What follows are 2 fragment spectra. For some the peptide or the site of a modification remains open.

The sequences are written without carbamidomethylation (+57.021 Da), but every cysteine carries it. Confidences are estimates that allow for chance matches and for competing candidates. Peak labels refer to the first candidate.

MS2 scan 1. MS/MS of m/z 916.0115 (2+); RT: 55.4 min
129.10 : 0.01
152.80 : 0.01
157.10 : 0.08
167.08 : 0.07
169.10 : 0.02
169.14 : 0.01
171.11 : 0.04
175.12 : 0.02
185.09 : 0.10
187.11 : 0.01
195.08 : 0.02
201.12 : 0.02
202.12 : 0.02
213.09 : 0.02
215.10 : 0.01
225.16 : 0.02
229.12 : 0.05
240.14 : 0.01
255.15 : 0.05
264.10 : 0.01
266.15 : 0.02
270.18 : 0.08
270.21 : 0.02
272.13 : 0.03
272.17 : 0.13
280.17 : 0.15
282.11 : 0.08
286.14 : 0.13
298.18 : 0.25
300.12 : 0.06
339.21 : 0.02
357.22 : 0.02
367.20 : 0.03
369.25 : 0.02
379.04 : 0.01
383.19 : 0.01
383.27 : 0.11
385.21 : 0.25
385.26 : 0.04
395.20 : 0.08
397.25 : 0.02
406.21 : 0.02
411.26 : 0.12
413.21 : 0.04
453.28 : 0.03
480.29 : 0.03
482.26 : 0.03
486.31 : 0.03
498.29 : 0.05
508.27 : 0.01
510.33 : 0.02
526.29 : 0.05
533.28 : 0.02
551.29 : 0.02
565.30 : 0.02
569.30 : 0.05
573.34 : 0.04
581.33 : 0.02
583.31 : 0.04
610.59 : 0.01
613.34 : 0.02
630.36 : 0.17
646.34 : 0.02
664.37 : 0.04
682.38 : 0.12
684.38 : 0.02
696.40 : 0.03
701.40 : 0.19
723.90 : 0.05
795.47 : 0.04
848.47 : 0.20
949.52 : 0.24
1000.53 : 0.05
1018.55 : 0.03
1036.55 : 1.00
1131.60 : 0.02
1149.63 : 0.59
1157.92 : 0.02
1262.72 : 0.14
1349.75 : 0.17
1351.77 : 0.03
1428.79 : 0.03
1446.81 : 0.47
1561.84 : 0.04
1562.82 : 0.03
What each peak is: 175.12: y(1) +R | 272.17: y(2) +P | 385.26: y(3) +I | 486.31: y(4) +T | 573.34: y(5) +S | 630.36: y(6) +G | 701.40: y(7) +A | 848.47: y(8) +F | 949.52: y(9) +T | 1036.55: y(10) +S | 1149.63: y(11) +I | 1262.72: y(12) +L | 1349.75: y(13) +S | 1446.81: y(14) +P | 723.90: y(14)++ | 1561.84: y(15) +D | 157.10: b(2) +VG | 270.18: b(3) +L | 385.21: b(4) +D | 482.26: b(5) +P | 569.30: b(6) +S | 682.38: b(7) +L | 795.47: b(8) +I | 255.15: y(2)-NH3 | 613.34: y(6)-NH3 | 684.38: y(7)-NH3 | 1018.55: y(10)-H2O | 1428.79: y(14)-H2O | 367.20: b(4)-H2O | 551.29: b(6)-H2O | 664.37: b(7)-H2O | 129.10: a(2) | 167.08: internal PS-H2O | 171.11: internal GL | 185.09: internal PS | 201.12: internal SL | 213.09: internal DP | 229.12: internal LD | 280.17: internal PSL-H2O | 282.11: internal DPS-H2O | 286.14: internal GLD | 298.18: internal PSL | 300.12: internal DPS | 411.26: internal PSLI | 413.21: internal LDPS | 498.29: internal PSLIS
Sequences that fit:
- VGLDPSLISTFAGSTIPR 50%
- VGLDPSLISTFAGSTLPR 50%
I/L variants: identical fragment masses.

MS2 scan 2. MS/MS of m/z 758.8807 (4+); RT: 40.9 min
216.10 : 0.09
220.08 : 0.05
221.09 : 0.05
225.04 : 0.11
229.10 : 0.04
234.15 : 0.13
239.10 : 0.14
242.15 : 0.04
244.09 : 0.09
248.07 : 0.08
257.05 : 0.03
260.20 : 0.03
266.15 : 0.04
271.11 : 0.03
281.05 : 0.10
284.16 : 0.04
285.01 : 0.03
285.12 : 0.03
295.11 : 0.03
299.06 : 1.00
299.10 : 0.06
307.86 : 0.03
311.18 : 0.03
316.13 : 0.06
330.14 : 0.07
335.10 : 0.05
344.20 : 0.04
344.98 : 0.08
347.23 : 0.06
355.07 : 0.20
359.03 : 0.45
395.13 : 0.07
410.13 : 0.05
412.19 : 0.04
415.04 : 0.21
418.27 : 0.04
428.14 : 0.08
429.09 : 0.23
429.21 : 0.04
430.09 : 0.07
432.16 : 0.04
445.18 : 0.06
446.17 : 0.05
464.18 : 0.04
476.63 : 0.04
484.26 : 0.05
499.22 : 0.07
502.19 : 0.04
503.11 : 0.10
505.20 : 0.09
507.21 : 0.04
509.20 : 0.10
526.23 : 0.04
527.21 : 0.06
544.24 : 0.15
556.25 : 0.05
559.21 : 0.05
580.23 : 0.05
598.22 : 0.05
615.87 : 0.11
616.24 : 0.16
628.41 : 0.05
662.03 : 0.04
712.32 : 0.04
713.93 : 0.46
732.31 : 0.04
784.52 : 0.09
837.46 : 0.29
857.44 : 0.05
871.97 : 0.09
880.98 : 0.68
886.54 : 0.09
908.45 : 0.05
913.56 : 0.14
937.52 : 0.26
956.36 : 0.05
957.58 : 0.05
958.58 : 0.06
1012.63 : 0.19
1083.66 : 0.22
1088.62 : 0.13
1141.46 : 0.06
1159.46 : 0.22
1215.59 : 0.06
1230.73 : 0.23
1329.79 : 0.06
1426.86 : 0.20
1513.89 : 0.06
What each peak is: 234.15: y(2) +SK | 347.23: y(3) +L | 418.27: y(4) +A | 628.41: y(6) +PI | 784.52: y(7) +R | 913.56: y(8) +E | 1012.63: y(9) +V | 1083.66: y(10) +A | 1230.73: y(11) +F | 615.87: y(11)++ | 1329.79: y(12) +V | 1426.86: y(13) +P | 713.93: y(13)++ | 1513.89: y(14) +S | 837.46: y(15)++ +C | 880.98: y(16)++ +S | 937.52: y(17)++ +I | 316.13: b(4) | 445.18: b(5) +E | 544.24: b(6) +V | 1159.46: b(14) | 871.97: y(16)-H2O++ | 299.10: b(4)-NH3 | 428.14: b(5)-NH3 | 526.23: b(6)-H2O | 527.21: b(6)-NH3 | 956.36: b(12)-H2O | 1141.46: b(14)-H2O | 216.10: internal NE-CO | 220.08: internal SC-CO | 229.10: internal GGN | 242.15: internal QI | 244.09: internal NE | 248.07: internal SC | 266.15: internal SPV-H2O | 284.16: internal SPV | 330.14: internal GSGQ | 335.10: internal SCS | 344.20: internal PVF
Sequences that fit:
- SGGNEVGGDGGSGQISCSPVFAVERPIALSK 99%
PTMs: only the fixed ones
Formula: C127H206N38O46S
Intensity explained: 51%
Bond coverage: 18 of 30
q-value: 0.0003
Species: Influenza B

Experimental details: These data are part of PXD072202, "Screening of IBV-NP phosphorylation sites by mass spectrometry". Species in the dataset: Influenza B virus and Influenza B virus (B/Yamanashi/61/2008). The study asks how the cellular phosphatase PPM1G regulates influenza virus nucleoprotein (NP) phosphorylation, polymerization and degradation during viral replication. This dataset is a single in-gel digest run used to map phosphorylation sites on influenza B virus NP. Conditions of this sample: strain: B/Yamanashi/61/2008; extract: in-gel tryptic digest. Cleaved with trypsin. Acquired on Q Exactive.